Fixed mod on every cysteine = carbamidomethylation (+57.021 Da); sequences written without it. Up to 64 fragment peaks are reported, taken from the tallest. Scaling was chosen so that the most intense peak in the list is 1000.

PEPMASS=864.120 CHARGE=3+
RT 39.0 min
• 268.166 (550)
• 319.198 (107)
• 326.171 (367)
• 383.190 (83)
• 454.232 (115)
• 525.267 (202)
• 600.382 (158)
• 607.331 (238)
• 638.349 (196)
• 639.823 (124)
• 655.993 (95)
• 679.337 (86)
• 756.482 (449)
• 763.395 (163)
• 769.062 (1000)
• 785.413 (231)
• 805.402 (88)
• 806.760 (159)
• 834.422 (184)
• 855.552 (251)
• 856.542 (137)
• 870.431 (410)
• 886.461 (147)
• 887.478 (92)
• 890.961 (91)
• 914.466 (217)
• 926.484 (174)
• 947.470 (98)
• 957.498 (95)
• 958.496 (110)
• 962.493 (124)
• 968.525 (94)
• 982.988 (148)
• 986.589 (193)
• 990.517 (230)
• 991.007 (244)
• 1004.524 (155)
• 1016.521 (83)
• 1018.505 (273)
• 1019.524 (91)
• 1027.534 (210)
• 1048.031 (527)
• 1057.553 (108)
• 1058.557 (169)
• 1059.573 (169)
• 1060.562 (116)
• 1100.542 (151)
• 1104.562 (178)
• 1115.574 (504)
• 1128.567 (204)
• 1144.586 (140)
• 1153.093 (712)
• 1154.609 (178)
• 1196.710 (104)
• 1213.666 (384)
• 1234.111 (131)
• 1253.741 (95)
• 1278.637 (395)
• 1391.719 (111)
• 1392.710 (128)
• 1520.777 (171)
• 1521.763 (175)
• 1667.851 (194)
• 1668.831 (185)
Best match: ATLPLDGAALFELYGTATHESLATK
Confidence in the match: secure, 99%
Elemental formula: C117H184N28O38 | Calculated mass: 2589.3326 Da | Explained intensity: 54% | Cleavages seen: 17 of 24
Explained peaks: 268.166 -> b3-H2O+, 319.198 -> y3+, 326.171 -> internal PLD, 454.232 -> internal PLDGA, 525.267 -> internal PLDGAA, 639.823 -> y12++, 769.062 -> y22+++, 785.413 -> y7+, 806.760 -> y23+++, 834.422 -> y15++, 886.461 -> y8+, 890.961 -> y16++, 926.484 -> y17++, 957.498 -> y9+, 958.496 -> y9+ isotope, 990.517 -> y19++, 1027.534 -> b20-H2O++, 1048.031 -> y20++, 1058.557 -> y10+, 1104.562 -> y21++, 1115.574 -> y11+, 1144.586 -> y22-NH3++, 1153.093 -> y22++, 1278.637 -> y12+, 1391.719 -> y13+, 1392.710 -> y13+ isotope, 1520.777 -> y14+, 1667.851 -> y15+

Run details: Sample from Myxococcus xanthus. Proteins were subjected to digestion with trypsin. Instrument used: Orbitrap Exploris 480. Fragmentation used: HCD.